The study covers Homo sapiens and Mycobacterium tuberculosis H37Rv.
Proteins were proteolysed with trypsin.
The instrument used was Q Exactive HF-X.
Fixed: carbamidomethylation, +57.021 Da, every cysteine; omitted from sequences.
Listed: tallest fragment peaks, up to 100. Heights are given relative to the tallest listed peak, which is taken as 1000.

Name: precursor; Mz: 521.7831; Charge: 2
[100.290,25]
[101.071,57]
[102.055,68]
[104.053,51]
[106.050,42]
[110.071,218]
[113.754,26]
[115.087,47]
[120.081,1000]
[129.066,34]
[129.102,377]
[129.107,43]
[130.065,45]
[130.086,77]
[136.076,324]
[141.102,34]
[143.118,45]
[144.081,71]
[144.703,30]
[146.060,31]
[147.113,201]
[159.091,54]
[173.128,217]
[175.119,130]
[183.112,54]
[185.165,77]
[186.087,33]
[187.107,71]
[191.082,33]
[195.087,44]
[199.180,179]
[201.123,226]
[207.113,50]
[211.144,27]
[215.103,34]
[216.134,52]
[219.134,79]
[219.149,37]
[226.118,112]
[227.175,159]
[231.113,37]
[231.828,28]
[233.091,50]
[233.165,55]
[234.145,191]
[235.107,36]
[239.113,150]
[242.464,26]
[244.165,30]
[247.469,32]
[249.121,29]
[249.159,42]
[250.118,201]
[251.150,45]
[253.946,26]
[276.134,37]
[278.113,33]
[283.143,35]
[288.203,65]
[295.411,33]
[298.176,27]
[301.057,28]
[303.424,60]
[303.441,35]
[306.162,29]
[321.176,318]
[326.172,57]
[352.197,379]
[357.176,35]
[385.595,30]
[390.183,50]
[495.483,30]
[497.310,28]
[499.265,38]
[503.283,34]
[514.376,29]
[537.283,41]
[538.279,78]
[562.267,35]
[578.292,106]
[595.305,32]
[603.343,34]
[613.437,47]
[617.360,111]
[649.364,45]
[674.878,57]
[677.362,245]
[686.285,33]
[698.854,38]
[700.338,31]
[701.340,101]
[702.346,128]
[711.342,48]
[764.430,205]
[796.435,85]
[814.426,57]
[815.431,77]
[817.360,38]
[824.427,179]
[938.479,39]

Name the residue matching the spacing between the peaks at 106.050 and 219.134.
Gap: 113.084 | Match: leucine or isoleucine (L/I) | Residue mass: 113.084

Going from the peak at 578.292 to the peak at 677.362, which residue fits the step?
The difference is 99.070, which corresponds to valine (V), residue mass 99.068.

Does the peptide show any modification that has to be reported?
No, there is none to report.

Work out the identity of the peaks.
| m/z | ion |
|---|---|
| 106.05 | y1 +S |
| 219.13 | y2 +L |
| 239.11 | b2 +TH |
| 352.20 | b3 +L |
| 578.29 | b5 +PE |
| 677.36 | b6 +V |
| 824.43 | b7 +F |
| 201.12 | y2-H2O |
| 649.36 | a6 |
| 796.44 | a7 |
| 326.17 | internal PEV |
| 102.06 | E immonium |
| 110.07 | H immonium |
| 120.08 | F immonium |

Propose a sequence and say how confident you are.
THLPEVFLS (0.99)

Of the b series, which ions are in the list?
b2, b3, b5, b6 and b7.

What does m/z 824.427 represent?
The ion b7 gives the peak at m/z 824.427; it corresponds to the first 7 residues (THLPEVF), charge 1+.

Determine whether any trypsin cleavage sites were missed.
It has none.

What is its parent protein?
Vitamin D-binding protein (GC, P02774, Homo sapiens), residues 354 to 362.